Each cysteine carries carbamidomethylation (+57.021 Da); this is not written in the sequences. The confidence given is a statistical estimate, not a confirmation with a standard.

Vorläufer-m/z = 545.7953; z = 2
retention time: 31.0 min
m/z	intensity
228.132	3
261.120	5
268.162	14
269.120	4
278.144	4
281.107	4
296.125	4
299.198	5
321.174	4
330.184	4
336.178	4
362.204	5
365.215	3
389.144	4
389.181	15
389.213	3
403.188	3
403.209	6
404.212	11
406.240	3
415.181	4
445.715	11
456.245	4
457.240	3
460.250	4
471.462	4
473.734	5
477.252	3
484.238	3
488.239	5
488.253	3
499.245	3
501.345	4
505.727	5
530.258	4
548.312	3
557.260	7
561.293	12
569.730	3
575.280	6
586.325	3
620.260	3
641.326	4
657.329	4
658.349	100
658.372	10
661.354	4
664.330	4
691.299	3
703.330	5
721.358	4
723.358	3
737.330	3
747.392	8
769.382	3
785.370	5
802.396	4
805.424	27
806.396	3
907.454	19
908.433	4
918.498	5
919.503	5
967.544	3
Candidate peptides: {"ATIFPQ[Deamidated]SAVR": "55%"}
Matched peaks:
561.293 y5
658.349 y6
805.424 y7
403.209 y7^2
918.498 y8
268.162 b3-H2O
641.326 b6-H2O
362.204 int(TIF)
484.238 int(PQ[Deamidated]SAV)
919.503 y8 13C

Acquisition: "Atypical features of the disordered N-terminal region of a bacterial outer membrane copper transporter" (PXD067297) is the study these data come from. Sample from Caulobacter vibrioides NA1000. Sample details: strain: NA1000; medium: PYE. The proteins had been digested by trypsin. MS instrument: timsTOF Pro.